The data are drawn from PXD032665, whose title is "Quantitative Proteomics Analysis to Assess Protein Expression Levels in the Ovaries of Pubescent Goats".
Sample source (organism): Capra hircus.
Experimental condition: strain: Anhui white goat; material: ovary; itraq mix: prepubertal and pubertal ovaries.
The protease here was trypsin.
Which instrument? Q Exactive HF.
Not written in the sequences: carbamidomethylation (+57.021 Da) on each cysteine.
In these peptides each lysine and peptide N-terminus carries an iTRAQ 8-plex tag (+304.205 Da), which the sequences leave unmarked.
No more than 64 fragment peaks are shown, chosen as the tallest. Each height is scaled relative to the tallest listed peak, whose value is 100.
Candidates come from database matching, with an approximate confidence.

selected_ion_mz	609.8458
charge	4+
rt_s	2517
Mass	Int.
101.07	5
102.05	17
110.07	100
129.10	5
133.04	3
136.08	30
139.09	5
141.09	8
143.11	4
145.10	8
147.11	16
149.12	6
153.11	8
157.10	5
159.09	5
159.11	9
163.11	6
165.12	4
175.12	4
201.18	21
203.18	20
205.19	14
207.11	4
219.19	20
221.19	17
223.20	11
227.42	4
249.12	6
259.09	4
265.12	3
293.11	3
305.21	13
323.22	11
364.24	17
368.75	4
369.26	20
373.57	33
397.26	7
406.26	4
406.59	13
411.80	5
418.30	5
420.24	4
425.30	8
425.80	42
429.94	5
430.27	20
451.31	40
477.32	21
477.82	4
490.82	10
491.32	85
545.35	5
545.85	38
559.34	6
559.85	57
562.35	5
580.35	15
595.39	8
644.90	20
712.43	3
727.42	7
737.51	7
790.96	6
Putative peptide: KLMHVAYEEFEK - high, 99%
Mods: only the fixed ones; Elemental formula: C91[13C]21H178N25[15N]3O29S; Theoretical neutral mass: 2435.3651 Da; Matched intensity: 56%; Backbone bonds with an ion: 10 of 11; Neutral mass: 2435.354 Da
Annotated peaks: y1 (451.31); y2 (580.35); y3 (727.42); b1 (737.51); b1++ (369.26); b2++ (425.80); b3++ (491.32); b4++ (559.85); b4+++ (373.57); b5+++ (406.59); b6++ (644.90); b6+++ (430.27); b8++ (790.96); y2-H2O (562.35); imm E (102.05); imm H (110.07); imm Y (136.08)